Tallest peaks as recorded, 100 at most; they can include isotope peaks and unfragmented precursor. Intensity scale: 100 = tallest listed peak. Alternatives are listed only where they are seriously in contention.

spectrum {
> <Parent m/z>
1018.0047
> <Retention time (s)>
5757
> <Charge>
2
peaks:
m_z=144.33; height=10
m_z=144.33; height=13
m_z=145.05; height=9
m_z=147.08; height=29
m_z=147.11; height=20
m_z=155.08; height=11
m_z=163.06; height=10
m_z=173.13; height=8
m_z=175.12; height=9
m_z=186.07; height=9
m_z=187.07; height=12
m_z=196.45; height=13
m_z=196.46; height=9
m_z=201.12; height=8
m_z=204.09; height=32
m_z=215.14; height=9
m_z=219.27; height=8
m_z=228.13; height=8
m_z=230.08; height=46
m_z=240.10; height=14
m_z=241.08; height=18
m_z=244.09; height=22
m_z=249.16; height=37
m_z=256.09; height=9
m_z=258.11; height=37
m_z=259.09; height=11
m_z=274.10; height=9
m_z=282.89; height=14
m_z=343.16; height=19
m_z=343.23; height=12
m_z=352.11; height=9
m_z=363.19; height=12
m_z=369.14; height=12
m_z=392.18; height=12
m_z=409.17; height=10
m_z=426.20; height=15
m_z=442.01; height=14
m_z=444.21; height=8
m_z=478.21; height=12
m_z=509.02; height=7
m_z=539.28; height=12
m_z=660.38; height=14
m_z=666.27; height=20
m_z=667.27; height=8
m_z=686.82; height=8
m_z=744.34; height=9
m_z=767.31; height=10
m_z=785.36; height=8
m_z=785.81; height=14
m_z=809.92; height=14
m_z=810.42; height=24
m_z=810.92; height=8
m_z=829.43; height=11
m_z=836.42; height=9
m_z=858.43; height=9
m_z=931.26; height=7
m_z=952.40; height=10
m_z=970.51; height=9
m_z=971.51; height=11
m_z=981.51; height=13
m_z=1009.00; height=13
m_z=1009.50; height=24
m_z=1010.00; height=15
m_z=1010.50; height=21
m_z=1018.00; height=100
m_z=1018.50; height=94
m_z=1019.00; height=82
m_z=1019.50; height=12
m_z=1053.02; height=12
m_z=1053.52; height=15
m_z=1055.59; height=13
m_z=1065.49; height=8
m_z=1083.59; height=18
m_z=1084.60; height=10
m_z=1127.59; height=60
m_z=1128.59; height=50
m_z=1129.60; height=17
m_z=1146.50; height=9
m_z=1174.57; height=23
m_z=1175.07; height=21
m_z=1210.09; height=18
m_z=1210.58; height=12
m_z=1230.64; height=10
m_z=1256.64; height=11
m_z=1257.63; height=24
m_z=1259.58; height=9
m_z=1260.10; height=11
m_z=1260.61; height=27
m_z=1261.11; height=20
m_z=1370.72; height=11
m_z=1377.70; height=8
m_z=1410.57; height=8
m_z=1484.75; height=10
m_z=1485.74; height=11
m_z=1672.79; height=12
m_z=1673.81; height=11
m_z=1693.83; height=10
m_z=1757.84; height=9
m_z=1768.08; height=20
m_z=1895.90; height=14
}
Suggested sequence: RMENVNILIANTGMDTDK, probability 99%
Modifications: none | Elemental formula: C83H143N25O30S2 | Calculated monoisotopic mass: 2033.9874 Da | Matched intensity: 35% | Bond coverage: 9 of 17 | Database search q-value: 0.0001 | Protein match: T-complex protein 1 subunit beta (CCT2, A0A671W8P1) | Protein positions: 231-248
Fragment matches: 1018.00 -> p^2 | 1018.50 -> p^2 iso1 | 1019.00 -> p^2 iso2 | 1009.50 -> p-17^2 | 810.42 -> y15^2 iso1 | 1010.50 -> p-17^2 iso2 | 147.11 -> y1 | 666.27 -> y6 | 1083.59 -> b9 | 1010.00 -> p-17^2 iso1 | 809.92 -> y15^2 | 1009.00 -> p-18^2 | 1055.59 -> a9 | 1019.50 -> p^2 iso3 | 363.19 -> y3 | 478.21 -> y4 | 1672.79 -> b15 | 971.51 -> b8 iso1 | 1673.81 -> b15 iso1 | 952.40 -> y9 | 767.31 -> y7 | 1084.60 -> b9 iso1 | 970.51 -> b8 | 744.34 -> b6 | 810.92 -> y15^2 iso2 | 1065.49 -> y10 | 667.27 -> y6 iso1

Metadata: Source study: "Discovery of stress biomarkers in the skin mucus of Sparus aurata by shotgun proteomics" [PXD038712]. The sample under study is from Sparus aurata. Sample conditions: material: skin mucus; treatment: hypoxia. The protease used was trypsin. Acquisition instrument: Q Exactive.